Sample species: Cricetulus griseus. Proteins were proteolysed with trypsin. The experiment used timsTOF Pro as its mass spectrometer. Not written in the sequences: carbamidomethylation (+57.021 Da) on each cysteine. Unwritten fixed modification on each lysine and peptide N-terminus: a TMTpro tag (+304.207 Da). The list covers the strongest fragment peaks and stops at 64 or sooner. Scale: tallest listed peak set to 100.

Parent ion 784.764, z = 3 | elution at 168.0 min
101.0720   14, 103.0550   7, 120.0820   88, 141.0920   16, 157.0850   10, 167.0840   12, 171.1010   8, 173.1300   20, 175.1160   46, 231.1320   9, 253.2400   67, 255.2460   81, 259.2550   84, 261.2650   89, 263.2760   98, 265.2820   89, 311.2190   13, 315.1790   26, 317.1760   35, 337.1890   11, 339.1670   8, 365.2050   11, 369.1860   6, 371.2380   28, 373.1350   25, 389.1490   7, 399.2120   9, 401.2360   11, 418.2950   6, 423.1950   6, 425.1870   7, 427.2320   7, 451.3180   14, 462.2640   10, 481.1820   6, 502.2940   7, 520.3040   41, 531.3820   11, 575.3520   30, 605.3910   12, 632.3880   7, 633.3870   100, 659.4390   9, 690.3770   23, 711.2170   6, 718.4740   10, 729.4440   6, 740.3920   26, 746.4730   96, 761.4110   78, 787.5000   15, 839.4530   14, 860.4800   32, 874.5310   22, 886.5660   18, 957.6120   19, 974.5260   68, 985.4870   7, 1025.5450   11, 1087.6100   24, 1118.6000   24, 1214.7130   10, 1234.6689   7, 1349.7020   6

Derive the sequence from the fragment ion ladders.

Charge 3+ and m/z 784.764 put the neutral mass of the precursor at 2351.270 Da.

The y ladder begins at 19.018 (water plus a proton) and is read from the C-terminus:
y1 175.1160: +156.0982 = R
y? 462.2640: +287.1480 = tentatively M + R, order unknown
y? 575.3520: +113.0880 = L/I
y? 690.3770: +115.0250 = D
y? 761.4110: +71.0340 = A
y? 860.4800: +99.0690 = V
y? 974.5260: +114.0460 = N
y? 1087.6100: +113.0840 = L/I
y? 1234.6689: +147.0589 = F
y? 1349.7020: +115.0331 = D
Spacing between the final y ion and MH+: 1002.58 = a gap, left open

b series, read from the N-terminus, beginning at a proton (1.007):
b2 520.3040: +519.2967 = tentatively N + T, or Q + S, after taking off the terminal +304.21, order unknown
b3 633.3870: +113.0830 = L/I
b4 746.4730: +113.0860 = L/I
b5 874.5310: +128.0580 = Q
b7 1118.6000: +244.0690 = tentatively D + E, or M(+15.99) + P, order unknown

Given the precursor mass, the b ion at 874.5310 and the y ion at 1349.7020 break bonds that are 129.05 apart: E

So far the sequence reads [519.2967]LLQEDFLNVADL[287.1480]R, with masses in place of the unread parts. Mass does not tell L from I, so L stands for either.

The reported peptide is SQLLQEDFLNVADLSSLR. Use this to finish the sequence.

519.2967 = [+304.2071]-SQ (calculated 519.298)
287.1480 = SSL (calculated 287.148)
Peptide mass: 2351.266 Da (calculated).

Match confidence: 0.99
Annotation:
mz,ion
633.39,b3
746.47,b4
120.08,imm F
761.41,y7
974.53,y9
175.12,y1
520.30,b2
860.48,y8
575.35,y5
373.14,internal QED
1118.60,b7
1087.61,y10
690.38,y6
874.53,b5
101.07,imm Q
605.39,a3
401.24,internal LSSL
462.26,y4
718.47,a4
502.29,b2-H2O
1234.67,y11
729.44,b4-NH3
1349.70,y12